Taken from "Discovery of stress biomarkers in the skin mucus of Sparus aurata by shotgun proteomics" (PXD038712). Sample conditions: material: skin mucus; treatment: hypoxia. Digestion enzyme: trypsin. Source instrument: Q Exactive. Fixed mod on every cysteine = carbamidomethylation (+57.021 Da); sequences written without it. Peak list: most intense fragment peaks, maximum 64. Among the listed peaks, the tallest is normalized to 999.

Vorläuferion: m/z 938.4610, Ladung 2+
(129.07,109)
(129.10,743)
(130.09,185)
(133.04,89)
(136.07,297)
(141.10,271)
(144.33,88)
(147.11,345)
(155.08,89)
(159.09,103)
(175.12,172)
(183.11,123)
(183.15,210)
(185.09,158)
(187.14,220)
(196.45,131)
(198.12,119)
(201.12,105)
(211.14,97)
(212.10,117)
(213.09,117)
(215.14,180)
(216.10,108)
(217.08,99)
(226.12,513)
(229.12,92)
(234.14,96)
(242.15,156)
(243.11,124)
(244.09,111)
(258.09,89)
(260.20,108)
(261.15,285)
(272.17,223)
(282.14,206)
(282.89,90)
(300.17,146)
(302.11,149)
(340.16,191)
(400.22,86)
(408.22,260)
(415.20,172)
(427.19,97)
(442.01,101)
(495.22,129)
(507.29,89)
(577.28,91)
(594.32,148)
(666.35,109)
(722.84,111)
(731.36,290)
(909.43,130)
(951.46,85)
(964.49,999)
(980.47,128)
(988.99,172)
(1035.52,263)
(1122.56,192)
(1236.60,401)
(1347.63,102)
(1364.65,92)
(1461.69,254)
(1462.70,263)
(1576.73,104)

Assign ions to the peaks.
147.11 y1+ +K; 261.15 y2+ +N; 408.22 y3+ +F; 507.29 y4+ +V; 594.32 y5+ +S; 964.49 y8+ +PCL; 1035.52 y9+ +A; 1122.56 y10+ +S; 1236.60 y11+ +N; 1364.65 y12+ +Q; 1461.69 y13+ +P; 731.36 y13++; 1576.73 y14+ +D; 300.17 b2+ +IW; 415.20 b3+ +D; 129.10 y1-H2O+; 130.09 y1-NH3+; 1347.63 y12-NH3+; 722.84 y13-NH3++; 272.17 a2+; 183.11 int(LS-H2O); 185.09 int(DP-CO); 198.12 int(PQ-CO); 201.12 int(LS); 213.09 int(DP); 226.12 int(PQ); 243.11 int(QN); 258.09 int(PC); 302.11 int(WD); 340.16 int(PQN); 427.19 int(PQNS); 133.04 Imm-C(cam); 159.09 Imm-W; 1462.70 y13+ isotope

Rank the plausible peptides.
IWDPQNSAPCLSVFNK - very high, 99%